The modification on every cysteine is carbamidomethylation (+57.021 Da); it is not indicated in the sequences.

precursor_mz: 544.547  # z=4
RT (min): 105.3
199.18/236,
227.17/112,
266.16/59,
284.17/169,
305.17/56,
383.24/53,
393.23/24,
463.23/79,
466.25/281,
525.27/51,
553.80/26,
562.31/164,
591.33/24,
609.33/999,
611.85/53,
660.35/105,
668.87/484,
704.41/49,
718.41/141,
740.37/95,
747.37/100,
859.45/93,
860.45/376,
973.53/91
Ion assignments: y2 = 284.17, y3 = 383.24, y5 = 609.33, y5 2+ = 305.17, y6 = 740.37, b5 = 525.27, b11 2+ = 562.31, b12 2+ = 611.85, b13 2+ = 668.87, b14 2+ = 718.41, y2-H2O = 266.16, y5-H2O = 591.33, b4-NH3 = 393.23, b11-NH3 2+ = 553.80, b13-NH3 2+ = 660.35, PEVH internal = 463.23
Assignment: RPVGDKLSVNGVNVMPEVHK, probable
Molecular formula: C94H159N29O28S | Calculated mass: 2174.1630 Da | Neutral mass: 2174.159 Da | Residues the ladder does not order: R1-D5, K6-G11, P16-E17, H19-K20

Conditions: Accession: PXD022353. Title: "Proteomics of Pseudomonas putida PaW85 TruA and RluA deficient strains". Sample source (organism): Pseudomonas putida KT2440. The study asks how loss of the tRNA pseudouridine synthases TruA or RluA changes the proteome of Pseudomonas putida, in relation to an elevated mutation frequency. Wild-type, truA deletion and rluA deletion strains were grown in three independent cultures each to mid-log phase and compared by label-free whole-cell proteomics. Experimental condition: strain: PaW85 (KT2440 isogenic); material: whole cells; genotype: rluA deletion; medium: M9 glucose + casamino acids; time: mid-log phase. The peptides result from digestion with trypsin. The instrument used was LTQ Orbitrap XL.